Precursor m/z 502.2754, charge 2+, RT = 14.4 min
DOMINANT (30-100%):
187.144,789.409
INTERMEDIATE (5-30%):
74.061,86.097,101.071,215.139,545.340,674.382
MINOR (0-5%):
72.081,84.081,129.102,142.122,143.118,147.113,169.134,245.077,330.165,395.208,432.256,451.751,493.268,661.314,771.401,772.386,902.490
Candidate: TIDELREK - 99%
Calculated monoisotopic mass: 1002.5346 Da; Bond coverage: 6 of 7; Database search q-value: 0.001; Protein: IF rod domain-containing protein (LOC102179515, A0A452FBC7); Protein positions: 154-161; Neutral mass: 1002.536 Da
Annotation: 147.113: y1, 432.256: y3, 545.340: y4, 674.382: y5, 789.409: y6, 395.208: y6++, 902.490: y7, 451.751: y7++, 215.139: b2, 330.165: b3, 129.102: y1-H2O, 771.401: y6-H2O, 772.386: y6-NH3, 74.061: a1, 187.144: a2, 493.268: precursor-H2O++, 245.077: internal-DE, 84.081: K-NH3 immonium, 86.097: L/I immonium

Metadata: Material from Capra hircus was analysed. Sample conditions: material: rumen fluid. The digestion used trypsin. The data come from Q Exactive HF.